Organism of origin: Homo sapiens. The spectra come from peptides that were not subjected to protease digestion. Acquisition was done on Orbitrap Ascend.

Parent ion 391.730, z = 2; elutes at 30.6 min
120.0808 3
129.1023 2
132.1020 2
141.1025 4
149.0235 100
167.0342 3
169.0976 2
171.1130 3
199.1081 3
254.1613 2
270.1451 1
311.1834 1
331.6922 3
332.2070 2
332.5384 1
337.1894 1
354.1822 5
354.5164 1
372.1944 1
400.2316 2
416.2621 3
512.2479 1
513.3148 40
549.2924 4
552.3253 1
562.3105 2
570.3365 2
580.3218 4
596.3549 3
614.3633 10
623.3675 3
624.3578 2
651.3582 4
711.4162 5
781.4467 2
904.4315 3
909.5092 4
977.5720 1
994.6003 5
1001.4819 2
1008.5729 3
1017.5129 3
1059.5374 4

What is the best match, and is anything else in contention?
APTPGRAL (confidence 0.99)

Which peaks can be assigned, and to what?
132.1020 -> y1 | 141.1025 -> a2 | 169.0976 -> b2 | 270.1451 -> b3 | 311.1834 -> PGR internal | 416.2621 -> y4 | 513.3148 -> y5 | 552.3253 -> a6 | 562.3105 -> b6-H2O | 580.3218 -> b6 | 596.3549 -> y6-H2O | 614.3633 -> y6 | 623.3675 -> a7 | 651.3582 -> b7 | 711.4162 -> y7

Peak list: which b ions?
b2, b3, b6 and b7.

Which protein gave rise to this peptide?
SH3 and PX domain-containing protein 2B (SH3PXD2B, A1X283), residues 791 to 798.